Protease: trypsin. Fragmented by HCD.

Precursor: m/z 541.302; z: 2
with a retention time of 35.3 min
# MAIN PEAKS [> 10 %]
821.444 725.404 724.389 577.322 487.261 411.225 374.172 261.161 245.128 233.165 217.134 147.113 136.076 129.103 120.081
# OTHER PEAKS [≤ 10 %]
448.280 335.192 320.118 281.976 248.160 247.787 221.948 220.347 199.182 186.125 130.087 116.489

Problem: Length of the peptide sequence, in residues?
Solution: Length: 9 residues.

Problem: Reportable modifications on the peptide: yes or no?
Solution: Nope.

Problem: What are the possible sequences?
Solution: FLPFELSTK
Chance of being right: 0.99

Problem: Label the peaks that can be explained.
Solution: 147.11 is y1 | 248.16 is y2 | 335.19 is y3 | 448.28 is y4 | 577.32 is y5 | 724.39 is y6 | 821.44 is y7 | 411.23 is y7(2+) | 261.16 is b2 | 129.10 is y1-18 | 130.09 is y1-17 | 233.17 is a2 | 217.13 is PF-28 internal | 245.13 is PF internal | 374.17 is PFE internal | 120.08 is immonium F

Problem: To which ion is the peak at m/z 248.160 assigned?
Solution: Peak at m/z 248.160, assigned y2: the last 2 residues (TK), charge 1+.

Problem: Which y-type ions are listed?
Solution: y1, y2, y3, y4, y5, y6 and y7.

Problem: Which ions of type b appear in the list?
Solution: b2.